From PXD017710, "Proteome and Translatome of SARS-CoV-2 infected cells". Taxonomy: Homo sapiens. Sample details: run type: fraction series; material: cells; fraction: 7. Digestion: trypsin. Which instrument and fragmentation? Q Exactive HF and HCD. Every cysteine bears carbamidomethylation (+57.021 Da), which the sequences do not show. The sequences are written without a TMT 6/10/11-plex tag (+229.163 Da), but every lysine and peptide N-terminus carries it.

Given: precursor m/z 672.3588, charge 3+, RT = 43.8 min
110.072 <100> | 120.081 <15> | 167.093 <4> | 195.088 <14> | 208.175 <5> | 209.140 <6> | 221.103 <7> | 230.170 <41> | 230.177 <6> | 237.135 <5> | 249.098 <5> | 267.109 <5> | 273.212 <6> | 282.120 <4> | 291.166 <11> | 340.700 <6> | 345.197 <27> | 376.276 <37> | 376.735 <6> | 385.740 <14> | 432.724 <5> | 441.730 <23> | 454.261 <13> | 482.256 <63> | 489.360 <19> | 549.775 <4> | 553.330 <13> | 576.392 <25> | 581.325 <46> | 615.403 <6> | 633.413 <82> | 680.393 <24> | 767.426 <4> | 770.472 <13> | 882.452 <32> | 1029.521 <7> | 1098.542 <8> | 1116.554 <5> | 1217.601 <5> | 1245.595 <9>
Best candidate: DHVVSDFSEHGSLK, 0.99
Molecular formula: C83[13C]8H141N21[15N]2O28; Backbone bonds with an ion: 13 of 13; Taxon: Homo sapiens; Neutral mass: 2014.055 Da
Peak identities: y1 (376.276), y2 (489.360), y3 (576.392), y4 (633.413), y5 (770.472), y5++ (385.740), b1 (345.197), b2 (482.256), b3 (581.325), b3++ (291.166), b4 (680.393), b4++ (340.700), b5 (767.426), b6 (882.452), b6++ (441.730), b7 (1029.521), b8 (1116.554), b9 (1245.595), y4-H2O (615.403), y5-H2O++ (376.735), b6-H2O++ (432.724), b8-H2O (1098.542), b8-H2O++ (549.775), a2 (454.261), a3 (553.330), a9 (1217.601), HG-CO internal (167.093), HG internal (195.088), HV-CO internal (209.140), HV internal (237.135), EH-H2O internal (249.098), EH internal (267.109), HGS internal (282.120), imm H (110.072), imm F (120.081), whole tag (230.170)